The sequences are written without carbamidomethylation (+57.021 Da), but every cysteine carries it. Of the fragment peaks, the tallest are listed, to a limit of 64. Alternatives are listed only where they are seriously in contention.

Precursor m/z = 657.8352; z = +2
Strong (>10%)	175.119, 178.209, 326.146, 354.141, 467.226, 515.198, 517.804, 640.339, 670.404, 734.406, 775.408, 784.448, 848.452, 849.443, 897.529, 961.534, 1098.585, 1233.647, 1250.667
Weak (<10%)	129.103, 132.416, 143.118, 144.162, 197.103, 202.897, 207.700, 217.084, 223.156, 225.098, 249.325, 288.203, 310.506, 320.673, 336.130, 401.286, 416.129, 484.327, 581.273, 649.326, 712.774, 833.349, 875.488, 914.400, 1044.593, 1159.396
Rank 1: (+42.01)-SSHLNWM(+15.99)IIR 0.99
Modifications: acetylation on the N-terminus and oxidation on M7
Calculated monoisotopic mass: 1313.6550 Da
Cleavages seen: 7 of 9
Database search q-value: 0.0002
Observed mass: 1313.656 Da
Order not fixed by the main ion series: S1-S2, W6-M7
Annotation: y6-CH4SO 784.448, y7-CH4SO 897.529, b3 354.141, y6 848.452, y7 961.534, a3 326.146, y8 1098.585, y5-CH4SO 670.404, y1 175.119, b4 467.226, y5 734.406, b5 581.273, y4-CH4SO 484.327, b3-H2O 336.130, p-NH3^2 649.326, y3 401.286, b7 914.400, y2 288.203, b2 217.084

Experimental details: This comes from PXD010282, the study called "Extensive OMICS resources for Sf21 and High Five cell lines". The study's record names Spodoptera frugiperda and Trichoplusia ni. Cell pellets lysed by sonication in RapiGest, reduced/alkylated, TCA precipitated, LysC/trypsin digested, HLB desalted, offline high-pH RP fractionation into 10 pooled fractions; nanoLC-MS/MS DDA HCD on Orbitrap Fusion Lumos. The sample: strain: High Five; material: cells; extract: tryptic peptides, high pH reversed-phase prefractionated; method: MaxQuant Andromeda peak list, HCD FTMS. Proteins were digested with trypsin. Fragment m/z values are singly charged equivalents where a charge could be assigned, and as recorded otherwise.